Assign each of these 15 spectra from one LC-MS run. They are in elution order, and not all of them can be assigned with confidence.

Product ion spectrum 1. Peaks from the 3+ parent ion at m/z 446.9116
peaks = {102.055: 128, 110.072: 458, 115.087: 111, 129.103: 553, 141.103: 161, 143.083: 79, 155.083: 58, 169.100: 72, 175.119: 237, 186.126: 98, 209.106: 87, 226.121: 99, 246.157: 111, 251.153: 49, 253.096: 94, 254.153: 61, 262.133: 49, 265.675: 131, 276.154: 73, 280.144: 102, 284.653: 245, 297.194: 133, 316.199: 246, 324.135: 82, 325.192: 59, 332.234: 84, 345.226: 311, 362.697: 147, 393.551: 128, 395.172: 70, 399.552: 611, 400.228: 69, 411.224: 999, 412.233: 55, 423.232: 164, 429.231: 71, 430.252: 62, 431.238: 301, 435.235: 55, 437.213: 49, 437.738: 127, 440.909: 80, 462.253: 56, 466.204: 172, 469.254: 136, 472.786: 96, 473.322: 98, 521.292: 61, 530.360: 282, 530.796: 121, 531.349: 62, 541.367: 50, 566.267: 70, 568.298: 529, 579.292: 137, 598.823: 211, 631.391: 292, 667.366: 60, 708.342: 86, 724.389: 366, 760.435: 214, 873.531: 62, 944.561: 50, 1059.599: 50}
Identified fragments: [(175.119, "y1 +R"), (246.157, "y2 +A"), (345.226, "y3 +V"), (473.322, "y4 +K"), (631.391, "y6 +AS"), (316.199, "y6^2"), (760.435, "y7 +E"), (873.531, "y8 +L"), (944.561, "y9 +A"), (472.786, "y9^2"), (1059.599, "y10 +D"), (598.823, "y11^2 +H"), (399.552, "y11^3"), (423.232, "y12^3 +A"), (143.083, "b2 +AA"), (280.144, "b3 +H"), (395.172, "b4 +D"), (466.204, "b5 +A"), (579.292, "b6 +L"), (708.342, "b7 +E"), (521.292, "y10-18^2"), (262.133, "b3-18"), (115.087, "a2"), (440.909, "parent-18^3"), (324.135, "int(AHD)"), (102.055, "imm. E"), (110.072, "imm. H")]
Rank 1: AAHDALEASKVAR
Probability correct: 0.99

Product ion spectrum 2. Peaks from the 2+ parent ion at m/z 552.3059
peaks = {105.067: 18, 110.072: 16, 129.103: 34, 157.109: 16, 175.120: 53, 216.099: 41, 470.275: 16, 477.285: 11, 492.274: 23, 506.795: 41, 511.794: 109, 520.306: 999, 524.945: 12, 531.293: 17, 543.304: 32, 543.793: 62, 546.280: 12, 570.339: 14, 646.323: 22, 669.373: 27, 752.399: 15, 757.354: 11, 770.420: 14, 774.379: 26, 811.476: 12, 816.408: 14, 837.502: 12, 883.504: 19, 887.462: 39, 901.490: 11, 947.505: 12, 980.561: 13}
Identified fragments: [(175.120, "y1 +R"), (947.505, "y9"), (470.275, "b4"), (669.373, "b7 +GAA"), (816.408, "b8 +M(+15.99)"), (157.109, "y1-18"), (570.339, "y6-64"), (770.420, "y8-64"), (883.504, "y9-64"), (520.306, "parent-64^2"), (543.304, "parent-18^2"), (543.793, "parent-17^2")]
Rank 1: RIAEGAAM(+15.99)IR
Probability correct: 0.90

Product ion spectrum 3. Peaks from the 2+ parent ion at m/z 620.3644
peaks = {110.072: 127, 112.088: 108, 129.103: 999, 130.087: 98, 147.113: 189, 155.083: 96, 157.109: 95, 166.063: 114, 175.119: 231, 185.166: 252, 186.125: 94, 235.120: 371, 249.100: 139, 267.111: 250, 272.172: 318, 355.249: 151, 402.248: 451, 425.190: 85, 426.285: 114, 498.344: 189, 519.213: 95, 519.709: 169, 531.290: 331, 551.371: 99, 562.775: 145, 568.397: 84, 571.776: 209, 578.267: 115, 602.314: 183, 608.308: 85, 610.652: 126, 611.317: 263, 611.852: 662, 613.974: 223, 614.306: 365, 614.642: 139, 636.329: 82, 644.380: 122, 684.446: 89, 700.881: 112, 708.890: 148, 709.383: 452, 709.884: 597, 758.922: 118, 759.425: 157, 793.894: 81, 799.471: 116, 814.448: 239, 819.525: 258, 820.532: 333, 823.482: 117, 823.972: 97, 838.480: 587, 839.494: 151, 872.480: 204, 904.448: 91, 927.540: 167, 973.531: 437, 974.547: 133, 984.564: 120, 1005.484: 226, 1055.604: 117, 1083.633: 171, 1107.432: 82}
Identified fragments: [(175.119, "y1 +R"), (402.248, "y4 +VAG"), (814.448, "y8"), (984.564, "y10 +AV"), (1083.633, "y11 +V"), (426.285, "b4"), (838.480, "b8"), (157.109, "y1-18"), (611.852, "parent-17^2"), (112.088, "imm. R-17")]
Rank 1: RVAVPVTDVAGR
Probability correct: 0.90

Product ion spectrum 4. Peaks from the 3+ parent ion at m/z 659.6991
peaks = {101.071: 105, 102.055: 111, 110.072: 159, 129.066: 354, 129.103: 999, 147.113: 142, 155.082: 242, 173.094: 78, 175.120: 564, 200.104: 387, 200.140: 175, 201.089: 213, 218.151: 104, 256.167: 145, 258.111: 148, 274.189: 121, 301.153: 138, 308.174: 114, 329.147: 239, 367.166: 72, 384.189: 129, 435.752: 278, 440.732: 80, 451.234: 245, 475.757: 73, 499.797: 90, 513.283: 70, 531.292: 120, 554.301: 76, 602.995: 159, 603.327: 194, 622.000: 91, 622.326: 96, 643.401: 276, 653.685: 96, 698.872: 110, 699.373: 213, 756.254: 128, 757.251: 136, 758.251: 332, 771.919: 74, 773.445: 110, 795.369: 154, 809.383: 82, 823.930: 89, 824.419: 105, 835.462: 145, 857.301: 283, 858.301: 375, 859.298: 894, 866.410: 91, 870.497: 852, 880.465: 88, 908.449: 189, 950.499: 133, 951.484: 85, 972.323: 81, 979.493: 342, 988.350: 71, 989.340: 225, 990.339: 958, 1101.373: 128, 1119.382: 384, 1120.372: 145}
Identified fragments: [(147.113, "y1 +K"), (218.151, "y2 +A"), (773.445, "y7"), (870.497, "y8 +P"), (435.752, "y8^2"), (499.797, "y9^2 +K"), (835.462, "y15^2"), (602.995, "y16^3 +H"), (622.000, "y17^3 +G"), (308.174, "b3 +LGH"), (795.369, "b7"), (908.449, "b8 +I"), (979.493, "b9 +A"), (554.301, "b10^2 +K"), (823.930, "b15^2"), (880.465, "b16^2 +L"), (129.103, "y1-18"), (200.140, "y2-18"), (653.685, "parent-18^3"), (102.055, "imm. E"), (110.072, "imm. H"), (603.327, "y16^3 M+1")]
Rank 1: LGHKDDEIAKPLAEELAK
Probability correct: 0.99

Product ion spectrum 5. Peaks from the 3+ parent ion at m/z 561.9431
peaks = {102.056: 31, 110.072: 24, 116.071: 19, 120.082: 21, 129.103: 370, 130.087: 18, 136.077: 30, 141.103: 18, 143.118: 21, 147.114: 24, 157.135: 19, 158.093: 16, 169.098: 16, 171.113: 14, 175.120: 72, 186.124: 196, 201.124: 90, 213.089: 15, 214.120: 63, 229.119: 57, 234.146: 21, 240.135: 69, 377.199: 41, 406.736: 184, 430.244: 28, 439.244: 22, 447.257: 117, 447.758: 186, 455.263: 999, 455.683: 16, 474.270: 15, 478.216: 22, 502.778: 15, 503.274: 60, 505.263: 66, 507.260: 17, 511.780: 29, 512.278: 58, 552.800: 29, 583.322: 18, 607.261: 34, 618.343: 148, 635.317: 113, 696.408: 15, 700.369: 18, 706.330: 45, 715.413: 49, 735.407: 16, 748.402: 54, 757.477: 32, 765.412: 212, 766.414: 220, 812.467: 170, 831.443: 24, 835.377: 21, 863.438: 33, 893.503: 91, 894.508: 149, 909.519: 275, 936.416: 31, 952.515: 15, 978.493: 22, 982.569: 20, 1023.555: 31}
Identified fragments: [(147.114, "y1 +K"), (234.146, "y2 +S"), (478.216, "y4 +DE"), (607.261, "y5 +E"), (706.330, "y6 +V"), (835.377, "y7 +E"), (978.493, "b8"), (129.103, "y1-18"), (130.087, "y1-17"), (831.443, "b7-18"), (102.056, "imm. E"), (136.077, "imm. Y")]
Rank 1: SRIYEISEVEDESK
Probability correct: 0.90
Likely co-fragmented peptide: VEKFLQAMR, 2+, precursor 561.31. Ions: y1 175.120, b2 229.119, y3 377.199, y5 618.343, y6 765.412, y7 893.503

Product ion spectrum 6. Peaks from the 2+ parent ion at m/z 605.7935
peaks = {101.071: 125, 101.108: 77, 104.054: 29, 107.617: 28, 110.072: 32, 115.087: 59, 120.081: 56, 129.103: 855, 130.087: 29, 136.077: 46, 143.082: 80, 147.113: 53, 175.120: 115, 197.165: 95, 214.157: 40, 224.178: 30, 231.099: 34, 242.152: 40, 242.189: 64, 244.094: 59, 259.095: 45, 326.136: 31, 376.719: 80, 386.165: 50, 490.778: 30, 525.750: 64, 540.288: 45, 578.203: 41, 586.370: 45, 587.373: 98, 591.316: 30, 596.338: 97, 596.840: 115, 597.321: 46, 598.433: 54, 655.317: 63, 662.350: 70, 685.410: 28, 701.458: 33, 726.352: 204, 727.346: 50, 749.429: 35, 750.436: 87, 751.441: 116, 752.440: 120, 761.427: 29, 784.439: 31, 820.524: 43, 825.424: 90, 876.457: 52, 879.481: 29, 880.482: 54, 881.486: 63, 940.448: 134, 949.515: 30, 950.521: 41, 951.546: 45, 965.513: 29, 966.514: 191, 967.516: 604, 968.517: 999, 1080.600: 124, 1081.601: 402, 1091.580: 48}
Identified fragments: [(147.113, "y1 +K"), (540.288, "y4 +FM(+15.99)V"), (655.317, "y5 +D"), (726.352, "y6 +A"), (825.424, "y7 +V"), (940.448, "y8 +D"), (143.082, "b2 +AA"), (386.165, "b4 +QD"), (129.103, "y1-18"), (130.087, "y1-17"), (591.316, "y5-64"), (662.350, "y6-64"), (761.427, "y7-64"), (525.750, "y9-18^2"), (115.087, "a2"), (101.071, "imm. Q"), (101.108, "imm. K"), (104.054, "imm. M"), (120.081, "imm. F")]
Rank 1: AAQDVADFM(+15.99)VK
Probability correct: 0.90

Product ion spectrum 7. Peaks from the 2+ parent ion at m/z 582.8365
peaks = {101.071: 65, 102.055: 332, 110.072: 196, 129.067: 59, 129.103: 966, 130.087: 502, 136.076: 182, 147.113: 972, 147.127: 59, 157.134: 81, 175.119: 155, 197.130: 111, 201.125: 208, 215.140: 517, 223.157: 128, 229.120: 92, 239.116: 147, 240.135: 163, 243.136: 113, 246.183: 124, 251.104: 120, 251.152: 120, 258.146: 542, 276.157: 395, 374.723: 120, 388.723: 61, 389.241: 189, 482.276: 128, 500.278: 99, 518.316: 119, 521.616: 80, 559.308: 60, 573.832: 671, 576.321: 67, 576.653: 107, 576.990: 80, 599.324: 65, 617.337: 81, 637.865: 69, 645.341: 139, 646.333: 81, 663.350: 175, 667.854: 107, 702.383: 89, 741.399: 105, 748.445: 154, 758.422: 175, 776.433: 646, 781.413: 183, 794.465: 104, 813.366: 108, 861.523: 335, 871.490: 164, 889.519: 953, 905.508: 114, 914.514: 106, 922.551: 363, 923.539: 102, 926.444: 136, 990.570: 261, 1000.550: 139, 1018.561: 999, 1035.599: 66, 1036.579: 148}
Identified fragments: [(147.113, "y1 +K"), (276.157, "y2 +E"), (389.241, "y3 +L"), (518.316, "y8^2"), (243.136, "b2 +EI"), (663.350, "b5 +TRY"), (776.433, "b6 +L"), (388.723, "b6^2"), (889.519, "b7 +L"), (1018.561, "b8 +E"), (129.103, "y1-18"), (130.087, "y1-17"), (258.146, "y2-18"), (905.508, "y7-17"), (482.276, "b4-18"), (645.341, "b5-18"), (758.422, "b6-18"), (1000.550, "b8-18"), (102.055, "a1"), (215.140, "a2"), (861.523, "a7"), (990.570, "a8"), (573.832, "parent-18^2"), (136.076, "imm. Y")]
Rank 1: EITRYLLEK
Probability correct: 0.99

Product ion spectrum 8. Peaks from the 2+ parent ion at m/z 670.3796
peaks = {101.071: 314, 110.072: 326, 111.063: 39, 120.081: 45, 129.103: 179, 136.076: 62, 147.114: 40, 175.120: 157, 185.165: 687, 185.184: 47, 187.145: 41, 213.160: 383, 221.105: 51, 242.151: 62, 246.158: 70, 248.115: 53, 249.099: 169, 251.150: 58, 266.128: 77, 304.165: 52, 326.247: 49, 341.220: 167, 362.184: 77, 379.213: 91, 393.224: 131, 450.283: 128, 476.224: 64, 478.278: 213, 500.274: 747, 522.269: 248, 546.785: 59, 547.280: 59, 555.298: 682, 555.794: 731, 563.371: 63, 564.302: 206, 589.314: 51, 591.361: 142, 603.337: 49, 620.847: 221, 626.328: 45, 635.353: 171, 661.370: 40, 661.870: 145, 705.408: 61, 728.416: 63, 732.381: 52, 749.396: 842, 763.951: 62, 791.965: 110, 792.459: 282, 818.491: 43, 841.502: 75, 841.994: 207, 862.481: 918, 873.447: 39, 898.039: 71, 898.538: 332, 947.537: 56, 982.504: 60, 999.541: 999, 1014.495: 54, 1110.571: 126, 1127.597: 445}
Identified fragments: [(175.120, "y1 +R"), (246.158, "y2 +A"), (393.224, "y3 +F"), (522.269, "y4 +E"), (635.353, "y5 +I"), (749.396, "y6 +N"), (862.481, "y7 +L"), (999.541, "y8 +H"), (500.274, "y8^2"), (1127.597, "y9 +Q"), (564.302, "y9^2"), (620.847, "y10^2 +I"), (213.160, "b2 +VI"), (341.220, "b3 +Q"), (478.278, "b4 +H"), (591.361, "b5 +L"), (705.408, "b6 +N"), (818.491, "b7 +I"), (947.537, "b8 +E"), (1110.571, "y9-17"), (555.298, "y9-18^2"), (555.794, "y9-17^2"), (185.165, "a2"), (450.283, "a4"), (563.371, "a5"), (661.370, "parent-18^2"), (661.870, "parent-17^2"), (242.151, "int(IQ)"), (251.150, "int(HL)"), (266.128, "int(QH)"), (379.213, "int(IQH)"), (101.071, "imm. Q"), (110.072, "imm. H"), (120.081, "imm. F")]
Rank 1: VIQHLNIEFAR
Probability correct: 0.99

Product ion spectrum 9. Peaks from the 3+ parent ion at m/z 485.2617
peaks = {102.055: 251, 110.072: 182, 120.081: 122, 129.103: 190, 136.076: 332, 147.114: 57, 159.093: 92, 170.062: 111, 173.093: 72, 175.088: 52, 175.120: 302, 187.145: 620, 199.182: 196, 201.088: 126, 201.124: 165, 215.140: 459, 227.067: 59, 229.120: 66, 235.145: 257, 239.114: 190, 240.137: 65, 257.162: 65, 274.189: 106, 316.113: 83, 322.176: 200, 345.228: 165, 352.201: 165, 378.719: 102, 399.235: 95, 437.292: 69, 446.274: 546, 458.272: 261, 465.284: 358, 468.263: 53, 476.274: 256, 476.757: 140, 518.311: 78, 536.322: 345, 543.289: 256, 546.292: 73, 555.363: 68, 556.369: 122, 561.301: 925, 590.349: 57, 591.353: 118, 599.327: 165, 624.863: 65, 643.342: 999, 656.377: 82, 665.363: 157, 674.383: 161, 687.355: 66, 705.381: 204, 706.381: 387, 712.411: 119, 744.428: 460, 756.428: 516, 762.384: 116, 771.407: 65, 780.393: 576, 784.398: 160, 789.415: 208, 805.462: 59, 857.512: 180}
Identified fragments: [(175.120, "y1 +R"), (274.189, "y2 +V"), (345.228, "y3 +A"), (446.274, "y4 +T"), (561.301, "y5 +D"), (674.383, "y6 +L"), (789.415, "y7 +D"), (239.114, "b2 +HT"), (352.201, "b3 +L"), (465.284, "b4 +L"), (536.322, "b5 +A"), (665.363, "b6 +E"), (780.393, "b7 +D"), (257.162, "y2-17"), (543.289, "y5-18"), (656.377, "y6-18"), (771.407, "y7-18"), (599.327, "y11-18^2"), (518.311, "b5-18"), (762.384, "b7-18"), (437.292, "a4"), (316.113, "int(AED)"), (102.055, "imm. E"), (110.072, "imm. H")]
Rank 1: HTLLAEDLDTAVR
Probability correct: 0.99

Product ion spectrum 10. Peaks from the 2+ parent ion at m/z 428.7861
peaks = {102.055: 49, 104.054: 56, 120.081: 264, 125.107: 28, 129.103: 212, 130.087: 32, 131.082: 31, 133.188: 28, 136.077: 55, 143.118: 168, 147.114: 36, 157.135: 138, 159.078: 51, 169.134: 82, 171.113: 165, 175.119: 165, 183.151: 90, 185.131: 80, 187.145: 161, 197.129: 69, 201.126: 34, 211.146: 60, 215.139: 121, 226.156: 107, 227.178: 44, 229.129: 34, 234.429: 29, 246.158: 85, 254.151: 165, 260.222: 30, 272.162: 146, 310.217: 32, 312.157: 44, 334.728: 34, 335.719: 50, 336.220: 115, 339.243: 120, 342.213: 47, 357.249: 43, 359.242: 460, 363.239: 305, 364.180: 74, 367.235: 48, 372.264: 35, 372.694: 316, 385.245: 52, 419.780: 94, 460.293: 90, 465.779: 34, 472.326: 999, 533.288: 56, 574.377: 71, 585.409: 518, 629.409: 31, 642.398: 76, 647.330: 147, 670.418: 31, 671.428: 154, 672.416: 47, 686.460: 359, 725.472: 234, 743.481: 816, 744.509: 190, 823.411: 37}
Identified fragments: [(175.119, "y1 +R"), (246.158, "y2 +A"), (359.242, "y3 +L"), (472.326, "y4 +I"), (585.409, "y5 +L"), (686.460, "y6 +T"), (743.481, "y7 +G"), (171.113, "b2 +LG"), (272.162, "b3 +T"), (385.245, "b4 +L"), (229.129, "y2-17"), (342.213, "y3-17"), (334.728, "y6-18^2"), (725.472, "y7-18"), (363.239, "y7-18^2"), (254.151, "b3-18"), (367.235, "b4-18"), (143.118, "a2"), (357.249, "a4"), (419.780, "parent-18^2"), (131.082, "int(GT-28)"), (157.135, "int(LA-28)"), (159.078, "int(GT)"), (185.131, "int(LA)"), (187.145, "int(TL-28)"), (197.129, "int(TL-18)"), (215.139, "int(TL)"), (227.178, "int(LI)")]
Rank 1: LGTLILAR
Probability correct: 0.99

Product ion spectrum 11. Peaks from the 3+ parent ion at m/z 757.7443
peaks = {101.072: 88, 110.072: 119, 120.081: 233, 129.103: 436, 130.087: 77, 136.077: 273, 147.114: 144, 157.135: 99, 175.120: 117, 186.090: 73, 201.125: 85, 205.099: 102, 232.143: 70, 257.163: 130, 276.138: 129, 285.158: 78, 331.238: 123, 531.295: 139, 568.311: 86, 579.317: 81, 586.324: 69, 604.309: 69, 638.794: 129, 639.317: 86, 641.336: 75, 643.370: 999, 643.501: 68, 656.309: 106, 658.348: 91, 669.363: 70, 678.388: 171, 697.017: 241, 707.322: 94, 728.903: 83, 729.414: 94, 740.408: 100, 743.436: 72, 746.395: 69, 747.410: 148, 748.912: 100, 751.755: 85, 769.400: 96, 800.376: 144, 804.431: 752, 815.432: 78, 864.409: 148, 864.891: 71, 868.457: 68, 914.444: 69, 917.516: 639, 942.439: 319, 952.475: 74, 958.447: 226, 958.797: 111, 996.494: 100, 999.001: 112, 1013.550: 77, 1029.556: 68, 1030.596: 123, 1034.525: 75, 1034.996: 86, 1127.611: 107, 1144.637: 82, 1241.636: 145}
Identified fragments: [(147.114, "y1 +K"), (331.238, "y3 +AL"), (747.410, "y7"), (804.431, "y8 +G"), (917.516, "y9 +I"), (1030.596, "y10 +I"), (1144.637, "y11 +N"), (728.903, "y15^2"), (186.090, "b3 +AGG"), (285.158, "b4 +V"), (586.324, "b7 +TTV"), (815.432, "b10 +ATG"), (1241.636, "b15"), (129.103, "y1-18"), (130.087, "y1-17"), (729.414, "y7-18"), (1127.611, "y11-17"), (748.912, "y16-17^2"), (568.311, "b7-18"), (740.408, "b9-18"), (101.072, "a2"), (257.163, "a4"), (751.755, "parent-18^3")]
Rank 1: AGGVTTVATGPGSANIIGGEMVALK
Probability correct: 0.90

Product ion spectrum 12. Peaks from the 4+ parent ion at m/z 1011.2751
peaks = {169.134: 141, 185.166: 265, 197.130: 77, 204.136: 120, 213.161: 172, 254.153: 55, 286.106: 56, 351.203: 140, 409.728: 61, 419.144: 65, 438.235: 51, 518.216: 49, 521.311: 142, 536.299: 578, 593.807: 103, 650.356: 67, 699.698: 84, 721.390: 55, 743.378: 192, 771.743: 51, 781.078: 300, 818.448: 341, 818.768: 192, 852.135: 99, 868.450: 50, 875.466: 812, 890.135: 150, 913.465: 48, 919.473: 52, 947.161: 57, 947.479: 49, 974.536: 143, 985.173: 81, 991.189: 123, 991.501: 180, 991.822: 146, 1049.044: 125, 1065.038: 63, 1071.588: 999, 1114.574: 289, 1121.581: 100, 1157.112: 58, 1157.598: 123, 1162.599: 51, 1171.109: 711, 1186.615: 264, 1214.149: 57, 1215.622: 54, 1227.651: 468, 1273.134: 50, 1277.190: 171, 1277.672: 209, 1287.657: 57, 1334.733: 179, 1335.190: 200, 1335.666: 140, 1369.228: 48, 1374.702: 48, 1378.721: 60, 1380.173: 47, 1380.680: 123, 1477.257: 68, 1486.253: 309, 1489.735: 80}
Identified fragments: [(204.136, "y2 +GK"), (351.203, "y3 +F"), (521.311, "y5 +GL"), (650.356, "y6 +E"), (721.390, "y7 +A"), (818.448, "y8 +P"), (409.728, "y8^2"), (875.466, "y9 +G"), (438.235, "y9^2"), (974.536, "y10 +V"), (1071.588, "y11 +P"), (536.299, "y11^2"), (1186.615, "y12 +D"), (593.807, "y12^2"), (1287.657, "y13 +T"), (1374.702, "y14 +S"), (1489.735, "y15 +D"), (213.161, "b2 +VI"), (1049.044, "b18^2"), (699.698, "b18^3"), (1114.574, "b19^2 +M"), (743.378, "b19^3"), (1171.109, "b20^2 +I"), (781.078, "b20^3"), (1227.651, "b21^2 +I"), (818.768, "b21^3"), (1277.190, "b22^2 +V"), (890.135, "b23^3 +D"), (1486.253, "b26^2 +STD"), (1162.599, "b20-17^2"), (1477.257, "b26-18^2"), (185.166, "a2"), (169.134, "int(PV-28)"), (197.130, "int(PV)"), (254.153, "int(PVG)"), (419.144, "int(DSTD)")]
Rank 1: VIVDDGIKHVKENRNTYDMIIVDSTDPVGPAEGLFGK
Probability correct: 0.99

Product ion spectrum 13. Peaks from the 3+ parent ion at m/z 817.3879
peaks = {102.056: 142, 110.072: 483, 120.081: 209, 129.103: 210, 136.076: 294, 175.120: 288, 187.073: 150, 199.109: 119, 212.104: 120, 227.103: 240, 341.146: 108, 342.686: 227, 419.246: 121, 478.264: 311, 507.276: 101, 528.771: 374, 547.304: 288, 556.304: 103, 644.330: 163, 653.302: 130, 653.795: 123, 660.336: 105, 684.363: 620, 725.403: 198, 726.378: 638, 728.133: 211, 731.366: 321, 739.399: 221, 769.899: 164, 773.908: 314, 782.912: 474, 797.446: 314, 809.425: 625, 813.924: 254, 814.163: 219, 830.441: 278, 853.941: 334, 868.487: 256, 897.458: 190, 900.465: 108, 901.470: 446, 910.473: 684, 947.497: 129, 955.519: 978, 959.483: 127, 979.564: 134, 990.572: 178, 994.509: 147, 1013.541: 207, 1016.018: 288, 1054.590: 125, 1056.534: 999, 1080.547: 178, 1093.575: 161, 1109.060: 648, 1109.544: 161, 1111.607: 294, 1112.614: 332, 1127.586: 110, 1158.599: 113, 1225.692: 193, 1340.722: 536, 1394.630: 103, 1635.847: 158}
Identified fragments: [(175.120, "y1 +R"), (660.336, "y5"), (731.366, "y6 +A"), (830.441, "y7 +V"), (959.483, "y8 +E"), (1056.534, "y9 +P"), (528.771, "y9^2"), (1127.586, "y10 +A"), (187.073, "b2 +EG"), (1394.630, "b12"), (653.302, "b11-18^2"), (653.795, "b11-17^2"), (102.056, "a1"), (110.072, "imm. H"), (120.081, "imm. F"), (136.076, "imm. Y")]
Rank 1: EGLYM(+15.99)IMHFNAAPEVAQELDR
Probability correct: 0.60
Other candidates: EGLYMIM(+15.99)HFNAAPEVAQELDR (prob. 0.25)
The doubt is over which residue is modified.

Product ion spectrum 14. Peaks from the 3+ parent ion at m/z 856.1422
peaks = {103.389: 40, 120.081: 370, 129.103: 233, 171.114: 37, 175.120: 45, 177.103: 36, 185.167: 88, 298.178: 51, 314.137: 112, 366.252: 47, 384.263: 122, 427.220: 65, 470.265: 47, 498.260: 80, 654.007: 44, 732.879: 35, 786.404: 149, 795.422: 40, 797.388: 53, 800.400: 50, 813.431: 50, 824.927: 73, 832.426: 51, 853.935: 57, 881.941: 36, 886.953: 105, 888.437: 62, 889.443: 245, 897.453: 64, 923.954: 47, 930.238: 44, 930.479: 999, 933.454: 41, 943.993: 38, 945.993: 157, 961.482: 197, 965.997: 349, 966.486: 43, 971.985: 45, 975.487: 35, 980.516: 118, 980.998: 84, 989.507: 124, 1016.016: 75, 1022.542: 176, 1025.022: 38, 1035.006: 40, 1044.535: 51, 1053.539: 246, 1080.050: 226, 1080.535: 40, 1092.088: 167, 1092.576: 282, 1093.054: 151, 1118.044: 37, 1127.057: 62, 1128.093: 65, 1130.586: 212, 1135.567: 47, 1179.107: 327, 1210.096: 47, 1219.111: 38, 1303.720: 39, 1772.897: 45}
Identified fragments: [(175.120, "y1 +R"), (800.400, "y6"), (1772.897, "y15"), (886.953, "y15^2"), (1092.088, "y19^2"), (384.263, "b4"), (366.252, "b4-18"), (120.081, "imm. F")]
Rank 1: AIKAPISLPYADDLAKVVFSEYR
Probability correct: 0.60
Other candidates: other (prob. 0.40)

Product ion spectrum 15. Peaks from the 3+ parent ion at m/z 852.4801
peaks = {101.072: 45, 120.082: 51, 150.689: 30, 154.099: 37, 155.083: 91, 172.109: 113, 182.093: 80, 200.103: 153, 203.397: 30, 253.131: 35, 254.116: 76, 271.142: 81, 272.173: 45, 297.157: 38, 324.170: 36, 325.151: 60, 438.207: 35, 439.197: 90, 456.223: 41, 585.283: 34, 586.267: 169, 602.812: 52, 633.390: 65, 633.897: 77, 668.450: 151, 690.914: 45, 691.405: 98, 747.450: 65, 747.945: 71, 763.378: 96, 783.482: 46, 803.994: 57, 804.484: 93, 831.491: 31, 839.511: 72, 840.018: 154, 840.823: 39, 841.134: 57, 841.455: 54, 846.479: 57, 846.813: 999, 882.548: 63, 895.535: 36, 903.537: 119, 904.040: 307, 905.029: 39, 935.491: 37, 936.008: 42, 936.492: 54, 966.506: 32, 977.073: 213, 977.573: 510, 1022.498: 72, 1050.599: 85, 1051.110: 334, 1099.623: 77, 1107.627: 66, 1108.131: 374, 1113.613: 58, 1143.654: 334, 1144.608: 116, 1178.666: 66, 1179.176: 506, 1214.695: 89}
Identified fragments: [(272.173, "y2 +PR"), (668.450, "y6"), (783.482, "y7 +D"), (882.548, "y8 +V"), (633.390, "y11^2 +RQV"), (690.914, "y12^2 +D"), (747.450, "y13^2 +L"), (803.994, "y14^2 +L"), (839.511, "y15^2 +A"), (903.537, "y16^2 +Q"), (977.073, "y17^2 +F"), (1050.599, "y18^2 +F"), (1107.627, "y19^2 +N"), (1178.666, "y21^2 +AA"), (200.103, "b2 +QA"), (271.142, "b3 +A"), (456.223, "b5 +AN"), (182.093, "b2-18"), (253.131, "b3-18"), (254.116, "b3-17"), (324.170, "b4-18"), (325.151, "b4-17"), (438.207, "b5-18"), (439.197, "b5-17"), (585.283, "b6-18"), (586.267, "b6-17"), (935.491, "b17-18^2"), (101.072, "a1"), (172.109, "a2"), (846.479, "parent-18^3"), (846.813, "parent-17^3"), (120.082, "imm. F"), (633.897, "y11^2 M+1"), (747.945, "y13^2 M+1")]
Rank 1: QAAANFFQALLDRQVVDALIVPR
Probability correct: 0.99

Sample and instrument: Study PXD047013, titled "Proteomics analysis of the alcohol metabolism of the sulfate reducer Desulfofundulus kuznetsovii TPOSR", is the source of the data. Sample: Desulfofundulus sp. TPOSR. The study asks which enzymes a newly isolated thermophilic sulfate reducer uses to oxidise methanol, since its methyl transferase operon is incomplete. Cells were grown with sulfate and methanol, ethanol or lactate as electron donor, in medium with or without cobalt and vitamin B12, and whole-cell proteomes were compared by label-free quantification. Sample details: strain: TPOSR (DSM 110707); genome: GCF_011393055.1; material: cells; treatment: lactate (20 mM) as electron donor; time: mid-exponential phase. Protein digestion was performed with trypsin. Recorded with HCD fragmentation (instrument: Orbitrap Exploris 480).